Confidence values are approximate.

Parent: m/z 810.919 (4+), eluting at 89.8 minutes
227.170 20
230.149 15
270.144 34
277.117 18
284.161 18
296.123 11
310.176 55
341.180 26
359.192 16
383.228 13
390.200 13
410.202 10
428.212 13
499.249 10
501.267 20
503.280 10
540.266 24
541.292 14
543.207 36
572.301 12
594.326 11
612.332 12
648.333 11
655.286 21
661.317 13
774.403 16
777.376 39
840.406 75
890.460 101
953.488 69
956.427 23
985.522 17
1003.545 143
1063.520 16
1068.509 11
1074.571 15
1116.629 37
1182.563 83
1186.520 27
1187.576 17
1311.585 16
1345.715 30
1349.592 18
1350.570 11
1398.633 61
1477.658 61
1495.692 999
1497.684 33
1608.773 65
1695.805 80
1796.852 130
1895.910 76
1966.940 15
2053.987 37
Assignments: [(310.176, "y(2)"), (540.266, "y(4)"), (655.286, "y(5)"), (840.406, "y(7)"), (953.488, "y(8)"), (1068.509, "y(9)"), (1182.563, "y(11)"), (1311.585, "y(12)"), (1398.633, "y(13)"), (1495.692, "y(14)"), (1608.773, "y(15)"), (1695.805, "y(16)"), (1796.852, "y(17)"), (1895.910, "y(18)"), (1966.940, "y(19)"), (2053.987, "y(20)"), (230.149, "b(2)"), (501.267, "b(5)"), (648.333, "b(6)"), (777.376, "b(7)"), (890.460, "b(8)"), (1003.545, "b(9)"), (1116.629, "b(10)"), (594.326, "b(11)²⁺"), (1345.715, "b(13)"), (1477.658, "y(14)-H2O"), (985.522, "b(9)-H2O"), (277.117, "internal-FE"), (359.192, "internal-SAVT"), (390.200, "internal-FEL"), (543.207, "internal-PSEGGD")]
First choice: TKDGVFELLIASAVTSIPSEGGDIGKDTEYK
Chance of being right: 99%
PTMs: none
Chemical formula: C143H230N34O51
Matched intensity: 86%
Backbone bonds with an ion: 23 of 30
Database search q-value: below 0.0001
Source protein: Dipeptidyl peptidase 3 (SMACR_04358, A0A8S9A2N1)
Neutral mass: 3239.647 Da

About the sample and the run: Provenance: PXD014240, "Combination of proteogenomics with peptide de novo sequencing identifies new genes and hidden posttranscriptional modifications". Taxonomy: Sordaria macrospora. Recorded for this sample: strain: R19027 (wild type); genotype: wild type; genome: PRJNA391581; material: mycelium; time: 7 days; medium: BMM liquid medium; method: trypsin digestion, pH 8. Digestion of the proteins employed trypsin.